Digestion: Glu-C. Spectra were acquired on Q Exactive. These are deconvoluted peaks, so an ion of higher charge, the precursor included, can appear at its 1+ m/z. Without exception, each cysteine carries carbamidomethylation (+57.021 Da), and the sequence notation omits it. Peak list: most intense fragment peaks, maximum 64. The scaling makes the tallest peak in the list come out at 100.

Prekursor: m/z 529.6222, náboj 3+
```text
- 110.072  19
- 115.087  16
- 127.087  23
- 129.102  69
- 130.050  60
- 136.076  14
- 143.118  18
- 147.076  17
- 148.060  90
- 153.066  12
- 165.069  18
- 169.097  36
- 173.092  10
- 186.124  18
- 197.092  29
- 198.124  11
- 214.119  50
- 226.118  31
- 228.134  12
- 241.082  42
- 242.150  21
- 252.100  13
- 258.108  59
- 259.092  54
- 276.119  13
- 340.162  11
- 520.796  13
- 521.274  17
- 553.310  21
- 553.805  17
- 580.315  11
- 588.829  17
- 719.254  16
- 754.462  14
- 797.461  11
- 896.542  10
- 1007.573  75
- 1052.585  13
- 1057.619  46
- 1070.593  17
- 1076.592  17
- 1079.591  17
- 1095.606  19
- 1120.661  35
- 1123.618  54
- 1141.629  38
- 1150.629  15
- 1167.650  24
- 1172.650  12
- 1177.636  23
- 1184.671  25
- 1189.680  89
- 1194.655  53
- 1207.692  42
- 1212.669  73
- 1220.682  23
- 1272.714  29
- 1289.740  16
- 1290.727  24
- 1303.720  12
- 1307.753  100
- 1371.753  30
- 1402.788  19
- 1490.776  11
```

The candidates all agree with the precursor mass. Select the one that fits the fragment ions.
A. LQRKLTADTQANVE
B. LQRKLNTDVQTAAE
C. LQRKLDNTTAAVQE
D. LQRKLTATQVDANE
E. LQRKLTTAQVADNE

Choice C, LQRKLDNTTAAVQE. The b and y ions that match come to 2 for A, 2 for B, 7 for C, 2 for D and 2 for E.

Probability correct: 99%
Matched peaks:
| m/z | ion |
|---|---|
| 130.050 | y1-H2O |
| 148.060 | y1 |
| 242.150 | b2 |
| 258.108 | y2-H2O |
| 259.092 | y2-NH3 |
| 276.119 | y2 |
| 754.462 | b6 |
| 1052.585 | b9-H2O |
| 1070.593 | b9 |
| 1123.618 | b10-H2O |
| 1141.629 | b10 |
| 1184.671 | a11 |
| 1194.655 | b11-H2O |
| 1212.669 | b11 |